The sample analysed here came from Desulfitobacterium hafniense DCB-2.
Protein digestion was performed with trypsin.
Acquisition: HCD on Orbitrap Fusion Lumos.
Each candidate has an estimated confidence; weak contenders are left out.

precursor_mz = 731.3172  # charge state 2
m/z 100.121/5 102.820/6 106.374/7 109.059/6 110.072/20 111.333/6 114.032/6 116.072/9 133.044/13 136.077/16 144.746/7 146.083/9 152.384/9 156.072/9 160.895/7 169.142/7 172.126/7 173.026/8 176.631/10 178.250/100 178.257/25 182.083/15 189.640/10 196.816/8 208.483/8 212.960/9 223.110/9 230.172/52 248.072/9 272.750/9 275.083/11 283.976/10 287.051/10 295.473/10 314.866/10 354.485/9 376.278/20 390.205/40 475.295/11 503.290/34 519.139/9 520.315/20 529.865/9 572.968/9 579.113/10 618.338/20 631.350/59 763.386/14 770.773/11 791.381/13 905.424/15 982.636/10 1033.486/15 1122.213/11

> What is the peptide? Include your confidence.
[TMT6plex]-C[Carbamidomethyl]IQC[Carbamidomethyl]NQC[Carbamidomethyl]SY
Confidence: very high, 99%
Other candidates: none in contention

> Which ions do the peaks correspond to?
133.044: imm(C(cam)), 136.077: imm(Y), 182.083: y1, 230.172: intact tag, 390.205: b1, 475.295: a2, 503.290: b2, 631.350: b3, 763.386: a4, 791.381: b4, 905.424: b5, 1033.486: b6

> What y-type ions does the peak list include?
y1.

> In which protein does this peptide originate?
Pyruvate:ferredoxin oxidoreductase (Dhaf_0054, B8FY18), residues 691 to 699.

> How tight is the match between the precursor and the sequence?
Theoretical m/z 731.3097; mass error +10.2 ppm.